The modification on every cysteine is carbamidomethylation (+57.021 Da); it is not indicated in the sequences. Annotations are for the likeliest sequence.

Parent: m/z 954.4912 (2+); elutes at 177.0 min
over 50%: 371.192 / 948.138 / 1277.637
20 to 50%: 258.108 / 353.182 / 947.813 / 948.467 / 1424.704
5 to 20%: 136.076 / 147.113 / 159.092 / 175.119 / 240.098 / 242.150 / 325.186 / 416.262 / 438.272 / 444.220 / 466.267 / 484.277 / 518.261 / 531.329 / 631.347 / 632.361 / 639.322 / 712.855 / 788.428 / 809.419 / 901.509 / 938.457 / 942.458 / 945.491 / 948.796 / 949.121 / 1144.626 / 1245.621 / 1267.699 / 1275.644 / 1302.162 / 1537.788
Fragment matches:
175.119	y1 +R
531.329	y4 +KID
809.419	y6 +YD
938.457	y7 +E
1277.637	y10 +PEL
639.322	y10^2+
1424.704	y11 +F
712.855	y11^2+
1537.788	y12 +I
258.108	b2 +EQ
371.192	b3 +I
484.277	b4 +I
631.347	b5 +F
240.098	b2-H2O
353.182	b3-H2O
466.267	b4-H2O
945.491	parent-H2O^2+
242.150	QI internal
136.076	Imm-Y
Candidate sequences:
* EQIIFPELEYDKIDR (secure, 99%)
Modifications: none | Elemental formula: C87H134N20O28 | Monoisotopic mass: 1906.9676 Da | Precursor mass error: +0.1 ppm | Intensity explained: 61% | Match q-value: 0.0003 | Residues the ladder does not order: E1-Q2, P6-L8, Y10-D11, K12-D14

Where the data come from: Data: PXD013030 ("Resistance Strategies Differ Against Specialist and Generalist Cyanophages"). For digestion, trypsin was used. Tandem mass spectra were obtained on Q Exactive by means of HCD fragmentation.